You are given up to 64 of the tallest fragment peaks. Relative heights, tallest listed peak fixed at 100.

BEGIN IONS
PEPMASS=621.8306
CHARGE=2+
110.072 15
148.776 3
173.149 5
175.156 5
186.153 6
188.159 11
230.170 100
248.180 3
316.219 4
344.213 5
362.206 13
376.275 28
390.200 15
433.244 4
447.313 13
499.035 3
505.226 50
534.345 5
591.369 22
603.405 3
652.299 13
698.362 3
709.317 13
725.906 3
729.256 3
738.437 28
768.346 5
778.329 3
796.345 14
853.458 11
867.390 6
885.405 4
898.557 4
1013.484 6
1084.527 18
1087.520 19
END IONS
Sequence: [TMT6plex]-C[Carbamidomethyl]DFGSAK[TMT6plex], probability 0.99
Modified residues: a TMT 6/10/11-plex tag on the N-terminus, carbamidomethylation on C1 and a TMT 6/10/11-plex tag on K7; Elemental formula: C48[13C]8H89N11[15N]2O16S; Matched intensity: 72%; Backbone bonds with an ion: 6 of 6; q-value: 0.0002; Measured neutral mass: 1241.647 Da; Specificity: one end was not made by the enzyme; Stretches of unproven order: none
Fragment assignments: 230.17 tag ion, 362.21 a1, 376.28 y1, 390.20 b1, 447.31 y2, 505.23 b2, 534.35 y3, 591.37 y4, 652.30 b3, 709.32 b4, 738.44 y5, 778.33 b5-H2O, 796.35 b5, 853.46 y6, 867.39 b6

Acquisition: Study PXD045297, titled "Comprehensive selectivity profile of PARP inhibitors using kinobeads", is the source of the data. Sample organism: Homo sapiens. Experimental condition: material: lysate mix of HEK293, K-562, HepG2 cells and placenta; method: kinobeads pull-down, TMT labelled. Cleaved with trypsin.